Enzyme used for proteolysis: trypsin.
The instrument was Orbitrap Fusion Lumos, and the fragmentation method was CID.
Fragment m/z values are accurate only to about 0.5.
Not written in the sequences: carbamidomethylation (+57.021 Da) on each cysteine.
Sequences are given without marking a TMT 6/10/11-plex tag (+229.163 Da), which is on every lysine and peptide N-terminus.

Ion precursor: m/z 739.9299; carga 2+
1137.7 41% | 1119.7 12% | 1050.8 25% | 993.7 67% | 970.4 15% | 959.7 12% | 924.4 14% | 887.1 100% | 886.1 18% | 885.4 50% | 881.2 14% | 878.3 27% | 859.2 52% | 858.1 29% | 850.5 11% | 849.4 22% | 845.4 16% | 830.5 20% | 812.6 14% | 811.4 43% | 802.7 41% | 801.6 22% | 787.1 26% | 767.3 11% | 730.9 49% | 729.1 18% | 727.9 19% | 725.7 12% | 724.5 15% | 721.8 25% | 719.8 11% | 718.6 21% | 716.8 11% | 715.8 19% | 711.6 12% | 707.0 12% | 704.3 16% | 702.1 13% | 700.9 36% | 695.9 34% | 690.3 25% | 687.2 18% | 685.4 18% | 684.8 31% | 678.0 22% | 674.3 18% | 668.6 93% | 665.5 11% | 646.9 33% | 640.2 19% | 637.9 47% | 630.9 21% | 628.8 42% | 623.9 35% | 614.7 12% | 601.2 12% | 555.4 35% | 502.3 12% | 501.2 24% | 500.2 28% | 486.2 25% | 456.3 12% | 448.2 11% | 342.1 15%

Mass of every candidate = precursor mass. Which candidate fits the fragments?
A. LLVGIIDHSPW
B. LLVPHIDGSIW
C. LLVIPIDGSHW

Candidate C. Match counts for b and y ions: 5 for A, 5 for B and 13 for C.

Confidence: very strong, 99%
Fragment matches:
y2 342.1
y4 486.2
y5 601.2
y7 811.4
y8 924.4
b2 456.3
b3 555.4
b4 668.6
b7 993.7
b8 1050.8
b9 1137.7
b10++ 637.9
parent-H2O++ 730.9
y7 isotope 812.6